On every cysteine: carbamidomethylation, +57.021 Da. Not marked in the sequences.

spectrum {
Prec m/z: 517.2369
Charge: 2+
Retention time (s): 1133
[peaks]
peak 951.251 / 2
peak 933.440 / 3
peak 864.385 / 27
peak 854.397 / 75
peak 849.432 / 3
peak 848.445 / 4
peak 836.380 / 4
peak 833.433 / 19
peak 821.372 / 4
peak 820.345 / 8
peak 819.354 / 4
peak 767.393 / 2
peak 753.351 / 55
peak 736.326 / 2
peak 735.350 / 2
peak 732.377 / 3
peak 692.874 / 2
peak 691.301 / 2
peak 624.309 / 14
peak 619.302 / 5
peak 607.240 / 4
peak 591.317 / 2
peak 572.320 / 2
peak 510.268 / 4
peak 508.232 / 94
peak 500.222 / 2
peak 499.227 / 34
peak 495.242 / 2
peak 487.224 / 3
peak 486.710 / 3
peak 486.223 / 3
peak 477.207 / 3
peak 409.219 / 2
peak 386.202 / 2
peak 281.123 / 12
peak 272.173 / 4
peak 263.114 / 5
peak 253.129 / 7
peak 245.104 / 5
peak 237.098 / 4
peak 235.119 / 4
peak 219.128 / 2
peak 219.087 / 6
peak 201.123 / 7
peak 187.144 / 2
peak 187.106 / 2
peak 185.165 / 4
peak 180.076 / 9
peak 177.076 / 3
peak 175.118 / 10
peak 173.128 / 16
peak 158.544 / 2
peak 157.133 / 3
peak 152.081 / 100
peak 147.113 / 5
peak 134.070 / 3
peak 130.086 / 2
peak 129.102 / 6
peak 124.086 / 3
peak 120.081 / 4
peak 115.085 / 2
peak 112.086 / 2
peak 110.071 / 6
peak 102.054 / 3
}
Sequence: (ac)-HTENTFSR
How sure: confident
Modified residues: acetylation on the N-terminus
Molecular formula: C43H64N14O16
Share of listed intensity explained: 64%
Bond coverage: 6 of 7
Organism: Homo sapiens
Order not shown by the fragments: F6-S7
Annotated peaks:
| m/z | ion |
|---|---|
| 175.118 | y(1) +R |
| 409.219 | y(3) +FS |
| 510.268 | y(4) +T |
| 624.309 | y(5) +N |
| 753.351 | y(6) +E |
| 854.397 | y(7) +T |
| 180.076 | b(1) +(ac)-H |
| 281.123 | b(2) +T |
| 736.326 | y(6)-NH3 |
| 836.380 | y(7)-H2O |
| 263.114 | b(2)-H2O |
| 607.240 | b(5)-H2O |
| 152.081 | a(1) |
| 253.129 | a(2) |
| 508.232 | parent-H2O²⁺ |
| 102.054 | immonium E |
| 110.071 | immonium H |
| 112.086 | immonium R-NH3 |
| 120.081 | immonium F |

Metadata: Sample source (organism): Homo sapiens. The proteins had been digested by trypsin. MS2 fragmentation method: HCD.